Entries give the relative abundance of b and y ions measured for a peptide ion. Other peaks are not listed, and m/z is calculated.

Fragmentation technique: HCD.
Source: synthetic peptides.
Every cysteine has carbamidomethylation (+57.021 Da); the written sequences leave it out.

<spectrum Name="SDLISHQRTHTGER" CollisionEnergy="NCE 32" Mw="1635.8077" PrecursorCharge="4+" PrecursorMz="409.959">
<productMz>175.119 203.066 286.151 300.148 304.162 316.150 350.672 361.183 374.523 403.534 428.723 429.234 441.229 462.231 478.924 492.752 517.266 519.770 561.282 599.290 604.798 653.325 661.340 667.334 700.337</productMz>
<h>12 12 1 1 1 3 1 6 18 28 5 3 15 10 5 29 3 1 22 3 100 3 27 1 4</h>
<annotation>"y1+" "b2+" "y7+++" "y5++" "y2+" "b3+" "y6++" "y3+" "y9+++" "y10+++" "y7++" "b4+" "y11+++" "y4+" "y12+++" "y8++" "y13+++" "b9++" "y9++" "y5+" "y10++" "b6+" "y11++" "b12++" "y6+"</annotation>
</spectrum>

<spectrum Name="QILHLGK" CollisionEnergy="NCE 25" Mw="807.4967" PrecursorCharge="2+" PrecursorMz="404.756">
<productMz>147.113 204.134 227.642 242.150 284.184 317.218 331.703 340.726 355.234 454.277 492.293 567.361 605.377 662.398 680.445</productMz>
<h>23 68 11 13 32 73 10 4 2 71 4 100 2 12 13</h>
<annotation>"y1+" "y2+" "y4++" "b2+" "y5++" "y3+" "b6++" "y6++" "b3+" "y4+" "b4+" "y5+" "b5+" "b6+" "y6+"</annotation>
</spectrum>

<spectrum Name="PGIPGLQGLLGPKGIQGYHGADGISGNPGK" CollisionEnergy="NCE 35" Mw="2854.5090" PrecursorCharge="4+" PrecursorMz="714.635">
<productMz>147.113 155.081 204.134 268.166 301.187 365.218 415.230 472.251 555.270 559.283 618.315 637.322 672.367 720.404 729.389 774.405 812.099 814.395 831.107 844.416 863.458 915.453 926.969 955.479 972.474 1012.021 1097.074 1109.533 1329.618</productMz>
<h>12 100 12 31 45 2 2 3 6 7 2 2 2 2 9 2 2 2 2 4 5 4 2 8 11 2 2 3 3</h>
<annotation>"y1+" "b2+" "y2+" "b3+" "y3+" "b4+" "y4+" "y5+" "y12++" "y6+" "y19+++" "y20+++" "y7+" "b8+" "y8+" "y24+++" "y25+++" "y17++" "y26+++" "y9+" "y27+++" "y10+" "y19++" "y20++" "y11+" "y21++" "y23++" "y12+" "y14+"</annotation>
</spectrum>

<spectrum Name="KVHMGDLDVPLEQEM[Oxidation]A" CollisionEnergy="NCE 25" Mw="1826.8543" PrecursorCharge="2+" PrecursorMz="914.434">
<productMz>237.090 365.230 366.133 494.192 623.234 667.842 668.318 731.872 781.403 796.393 833.371 869.911 896.429 932.439 995.498 1205.635 1462.736</productMz>
<h>22 7 16 11 9 6 9 14 9 48 79 53 37 14 100 17 7</h>
<annotation>"y2+" "b3+" "y3+" "y4+" "y5+" "b12++" "b6+" "b13++" "b7+" "b14++" "y7+" "b15++" "b8+" "y8+" "b9+" "b11+" "b13+"</annotation>
</spectrum>

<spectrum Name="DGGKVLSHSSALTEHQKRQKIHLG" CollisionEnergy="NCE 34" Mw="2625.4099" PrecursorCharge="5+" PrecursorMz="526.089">
<productMz>173.056 189.123 229.124 230.077 326.182 329.182 358.172 397.711 415.583 426.264 441.227 457.241 458.597 484.743 490.312 492.279 507.255 520.262 529.974 553.653 554.341 570.325 576.804 582.664 611.674 622.870 627.328 657.357 657.361 687.392 737.916 794.458 829.976 873.492 917.008</productMz>
<h>41 100 12 13 54 4 25 50 59 3 37 40 10 17 26 24 12 55 17 15 49 32 12 23 57 64 12 63 63 41 54 24 13 11 10</h>
<annotation>"b2+" "y2+" "b5++" "b3+" "y3+" "b7++" "b4+" "b8++" "y10+++" "y7++" "b9++" "b5+" "y11+++" "b10++" "y8++" "y12+++" "b15+++" "b11++" "y13+++" "y14+++" "y9++" "b6+" "b12++" "y15+++" "y16+++" "y10++" "b13++" "b7+" "y17+++" "y11++" "y12++" "y13++" "y14++" "y15++" "y16++"</annotation>
</spectrum>

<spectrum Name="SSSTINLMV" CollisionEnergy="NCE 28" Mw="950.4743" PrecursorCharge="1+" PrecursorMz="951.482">
<productMz>249.127 476.235 590.278 703.362 834.403</productMz>
<h>17 22 27 100 37</h>
<annotation>"y2+" "b5+" "b6+" "b7+" "b8+"</annotation>
</spectrum>